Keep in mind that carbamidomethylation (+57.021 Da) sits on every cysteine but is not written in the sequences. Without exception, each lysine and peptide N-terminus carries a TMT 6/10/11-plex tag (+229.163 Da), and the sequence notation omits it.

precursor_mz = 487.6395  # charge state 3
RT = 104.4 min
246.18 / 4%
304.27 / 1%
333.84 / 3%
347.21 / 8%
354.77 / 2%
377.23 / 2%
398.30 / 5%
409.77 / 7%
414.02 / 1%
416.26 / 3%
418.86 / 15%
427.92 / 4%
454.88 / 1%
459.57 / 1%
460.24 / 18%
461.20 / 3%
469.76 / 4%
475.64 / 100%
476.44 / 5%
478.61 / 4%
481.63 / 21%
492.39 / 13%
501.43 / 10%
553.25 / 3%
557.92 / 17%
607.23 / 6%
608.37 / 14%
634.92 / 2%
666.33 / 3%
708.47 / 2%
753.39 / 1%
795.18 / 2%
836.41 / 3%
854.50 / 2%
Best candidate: IPILSTFLTAR
Match probability: 99%
Chemical formula: C66[13C]4H118N15[15N]O17 | Monoisotopic mass: 1459.8965 Da | Intensity explained: 53% | Cleavages seen: 7 of 10 | Organism: Mus musculus | Stretches of unproven order: I1-I3, A10-R11
Annotation: 246.18 = y_2, 347.21 = y_3, 460.24 = y_4, 607.23 = y_5, 398.30 = y_7^2+, 553.25 = b_3, 666.33 = b_4, 753.39 = b_5, 377.23 = b_5^2+, 854.50 = b_6, 427.92 = b_6^2+, 501.43 = b_7^2+, 557.92 = b_8^2+, 608.37 = b_9^2+, 836.41 = b_6-18, 418.86 = b_6-18^2+, 492.39 = b_7-18^2+, 634.92 = b_10-18^2+, 481.63 = prec-18^3+, 461.20 = y_4 M+1

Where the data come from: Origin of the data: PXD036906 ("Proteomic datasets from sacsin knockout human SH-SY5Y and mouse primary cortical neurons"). The biological source of the sample is Mus musculus. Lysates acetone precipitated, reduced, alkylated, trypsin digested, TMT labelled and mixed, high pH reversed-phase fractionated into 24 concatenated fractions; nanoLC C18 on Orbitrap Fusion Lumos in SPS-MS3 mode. For digestion, trypsin was used. Fragmentation | CID. Fragment masses are of low resolution, good to about 0.5 m/z.